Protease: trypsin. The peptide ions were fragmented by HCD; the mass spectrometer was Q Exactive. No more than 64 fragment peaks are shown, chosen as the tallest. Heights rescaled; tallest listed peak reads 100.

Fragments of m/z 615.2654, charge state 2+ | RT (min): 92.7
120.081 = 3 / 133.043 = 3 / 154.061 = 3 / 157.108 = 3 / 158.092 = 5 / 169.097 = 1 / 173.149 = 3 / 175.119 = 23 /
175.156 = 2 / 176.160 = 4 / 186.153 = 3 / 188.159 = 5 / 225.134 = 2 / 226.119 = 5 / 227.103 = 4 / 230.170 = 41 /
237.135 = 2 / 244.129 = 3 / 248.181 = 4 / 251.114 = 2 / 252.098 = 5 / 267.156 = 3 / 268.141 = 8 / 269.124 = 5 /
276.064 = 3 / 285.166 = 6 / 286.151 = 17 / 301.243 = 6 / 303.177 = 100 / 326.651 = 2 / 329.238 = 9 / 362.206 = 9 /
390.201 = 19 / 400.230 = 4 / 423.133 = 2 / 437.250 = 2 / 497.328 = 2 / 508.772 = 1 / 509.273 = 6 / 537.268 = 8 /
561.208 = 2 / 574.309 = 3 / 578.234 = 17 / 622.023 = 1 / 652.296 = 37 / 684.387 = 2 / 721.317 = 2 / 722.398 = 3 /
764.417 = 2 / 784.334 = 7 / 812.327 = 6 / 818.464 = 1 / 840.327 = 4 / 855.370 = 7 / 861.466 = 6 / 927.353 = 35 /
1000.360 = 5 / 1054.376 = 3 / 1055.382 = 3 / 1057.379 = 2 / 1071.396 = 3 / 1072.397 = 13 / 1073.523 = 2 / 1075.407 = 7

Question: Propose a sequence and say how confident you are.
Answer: (tmt)-C(cam)FDC(cam)DQR
Confidence in the match: confident, 99%
Alternative assignments: none found

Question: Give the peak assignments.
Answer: 120.081 [imm F] | 133.043 [imm C(cam)] | 157.108 [y1-H2O] | 158.092 [y1-NH3] | 175.119 [y1] | 230.170 [intact tag] | 276.064 [internal DC(cam)] | 285.166 [y2-H2O] | 286.151 [y2-NH3] | 303.177 [y2] | 362.206 [a1] | 390.201 [b1] | 423.133 [internal FDC(cam)] | 509.273 [a2] | 537.268 [b2] | 561.208 [y4-NH3] | 578.234 [y4] | 652.296 [b3] | 784.334 [a4] | 812.327 [b4] | 840.327 [y6] | 927.353 [b5]

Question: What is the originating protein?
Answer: Arf-GAP domain and FG repeat-containing protein 1 (AGFG1, P52594), residues 29 to 35.